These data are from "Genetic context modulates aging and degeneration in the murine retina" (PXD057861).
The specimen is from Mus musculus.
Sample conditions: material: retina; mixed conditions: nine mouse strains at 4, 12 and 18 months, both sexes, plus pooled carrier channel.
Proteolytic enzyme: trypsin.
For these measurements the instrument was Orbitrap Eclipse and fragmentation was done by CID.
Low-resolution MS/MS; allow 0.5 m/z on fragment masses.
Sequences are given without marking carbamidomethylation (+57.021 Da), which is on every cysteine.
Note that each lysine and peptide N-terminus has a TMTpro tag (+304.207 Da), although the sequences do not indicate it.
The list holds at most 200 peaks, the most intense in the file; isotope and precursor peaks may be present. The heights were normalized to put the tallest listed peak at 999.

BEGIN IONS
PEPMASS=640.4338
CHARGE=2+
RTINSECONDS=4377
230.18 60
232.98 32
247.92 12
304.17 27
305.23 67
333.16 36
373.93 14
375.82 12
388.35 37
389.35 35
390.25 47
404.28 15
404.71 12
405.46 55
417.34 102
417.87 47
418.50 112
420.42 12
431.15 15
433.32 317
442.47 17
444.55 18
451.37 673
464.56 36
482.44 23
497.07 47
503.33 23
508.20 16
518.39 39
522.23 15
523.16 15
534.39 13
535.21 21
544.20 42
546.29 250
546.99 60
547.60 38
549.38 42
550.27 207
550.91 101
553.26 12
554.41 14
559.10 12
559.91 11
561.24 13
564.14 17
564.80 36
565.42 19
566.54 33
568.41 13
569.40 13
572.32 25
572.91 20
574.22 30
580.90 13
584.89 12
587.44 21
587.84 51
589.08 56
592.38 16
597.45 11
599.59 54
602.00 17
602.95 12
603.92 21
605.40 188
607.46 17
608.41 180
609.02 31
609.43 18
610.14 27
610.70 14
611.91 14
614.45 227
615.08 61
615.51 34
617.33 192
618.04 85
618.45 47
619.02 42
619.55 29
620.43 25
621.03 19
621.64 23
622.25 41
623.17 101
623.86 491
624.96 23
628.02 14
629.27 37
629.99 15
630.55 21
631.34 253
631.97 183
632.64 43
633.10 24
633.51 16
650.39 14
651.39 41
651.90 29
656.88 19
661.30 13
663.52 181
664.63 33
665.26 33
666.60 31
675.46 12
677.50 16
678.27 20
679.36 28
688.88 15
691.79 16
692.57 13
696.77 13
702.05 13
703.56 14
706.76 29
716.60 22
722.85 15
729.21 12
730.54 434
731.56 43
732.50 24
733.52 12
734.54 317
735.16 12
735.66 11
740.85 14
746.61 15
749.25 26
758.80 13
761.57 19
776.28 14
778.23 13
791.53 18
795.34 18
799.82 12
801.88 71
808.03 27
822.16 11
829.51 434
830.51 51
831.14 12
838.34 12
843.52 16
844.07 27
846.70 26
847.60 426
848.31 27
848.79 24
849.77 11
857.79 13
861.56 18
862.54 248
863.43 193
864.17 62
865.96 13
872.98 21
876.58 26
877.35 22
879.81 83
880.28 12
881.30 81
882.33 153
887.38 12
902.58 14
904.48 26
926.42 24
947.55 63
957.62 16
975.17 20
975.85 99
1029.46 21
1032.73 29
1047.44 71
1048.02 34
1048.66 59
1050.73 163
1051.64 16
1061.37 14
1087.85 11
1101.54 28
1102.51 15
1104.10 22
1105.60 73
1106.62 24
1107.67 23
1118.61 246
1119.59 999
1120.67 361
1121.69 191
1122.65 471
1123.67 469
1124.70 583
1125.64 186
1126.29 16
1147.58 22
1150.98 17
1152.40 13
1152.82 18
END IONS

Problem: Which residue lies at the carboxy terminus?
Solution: Lysine, written K.

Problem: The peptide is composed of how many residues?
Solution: Its length is 7 residues.

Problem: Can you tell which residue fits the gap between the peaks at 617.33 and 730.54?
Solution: The spacing of 113.21 matches leucine or isoleucine (L/I), whose residue mass is 113.08.

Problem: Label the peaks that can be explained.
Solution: b2 at 433.32, y1 at 451.37, a3 at 518.39, b3 at 546.29, y2 at 550.27, b4 at 617.33, precursor-H2O(2+) at 631.34, y3 at 663.52, y3+i at 664.63, b5 at 730.54, b5+i at 731.56, y4 at 734.54, b6 at 829.51, y5 at 847.60

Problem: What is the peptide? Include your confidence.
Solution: AGLALVK (prob. 98%)

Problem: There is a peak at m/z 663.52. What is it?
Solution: The peak at m/z 663.52 is y3: the last 3 residues (LVK), charge 1+.

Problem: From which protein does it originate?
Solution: F-box/WD repeat-containing protein 9 (Fbxw9, F8VPX2), residues 295 to 301.